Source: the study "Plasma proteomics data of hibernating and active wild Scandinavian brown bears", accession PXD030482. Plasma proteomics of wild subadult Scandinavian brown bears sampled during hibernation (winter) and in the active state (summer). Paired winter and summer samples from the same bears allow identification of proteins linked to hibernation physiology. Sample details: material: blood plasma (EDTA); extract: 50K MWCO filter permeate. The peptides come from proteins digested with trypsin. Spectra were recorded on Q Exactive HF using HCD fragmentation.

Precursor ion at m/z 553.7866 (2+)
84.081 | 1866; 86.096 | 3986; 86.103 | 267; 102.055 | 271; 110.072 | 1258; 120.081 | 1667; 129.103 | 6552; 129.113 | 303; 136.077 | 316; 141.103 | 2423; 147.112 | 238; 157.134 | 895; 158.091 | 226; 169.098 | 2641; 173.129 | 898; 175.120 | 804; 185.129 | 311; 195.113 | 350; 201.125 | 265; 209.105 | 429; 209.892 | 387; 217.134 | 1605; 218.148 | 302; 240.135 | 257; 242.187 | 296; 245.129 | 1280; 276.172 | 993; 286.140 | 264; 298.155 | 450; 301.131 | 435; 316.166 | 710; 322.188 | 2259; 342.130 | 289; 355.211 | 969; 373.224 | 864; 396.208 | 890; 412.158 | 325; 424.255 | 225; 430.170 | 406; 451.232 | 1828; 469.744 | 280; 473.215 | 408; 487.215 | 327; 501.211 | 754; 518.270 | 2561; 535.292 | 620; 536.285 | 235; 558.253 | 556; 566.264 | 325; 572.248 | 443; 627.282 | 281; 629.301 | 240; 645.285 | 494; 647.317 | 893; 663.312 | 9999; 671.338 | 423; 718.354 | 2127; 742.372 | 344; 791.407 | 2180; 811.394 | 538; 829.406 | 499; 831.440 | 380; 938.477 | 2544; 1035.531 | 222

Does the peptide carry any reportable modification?
No, none to report.

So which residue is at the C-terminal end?
R = arginine.

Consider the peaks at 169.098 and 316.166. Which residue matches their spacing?
Difference 147.068, in line with phenylalanine (F) (residue mass 147.068).

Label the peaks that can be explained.
175.120,y1
322.188,y2
451.232,y3
566.264,y4
663.312,y5
791.407,y6
396.208,y6^2
938.477,y7
469.744,y7^2
1035.531,y8
518.270,y8^2
169.098,b2
316.166,b3
158.091,y1-NH3
298.155,b3-H2O
141.103,a2
217.134,internal PF-CO
245.129,internal PF
276.172,internal FK
342.130,internal PDE
373.224,internal PFK
84.081,immonium K-NH3
102.055,immonium E
120.081,immonium F
129.113,immonium R

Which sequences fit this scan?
{"APFKPDEFR": "firm"}

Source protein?
Histidine-rich glycoprotein (HRG, A0A452RLF2, Ursus americanus), residues 273 to 281.

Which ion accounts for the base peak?
m/z 663.312 = y5; the last 5 residues (PDEFR), charge 1+.

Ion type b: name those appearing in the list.
b2 and b3.

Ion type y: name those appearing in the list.
y1, y2, y3, y4, y5, y6, y7 and y8.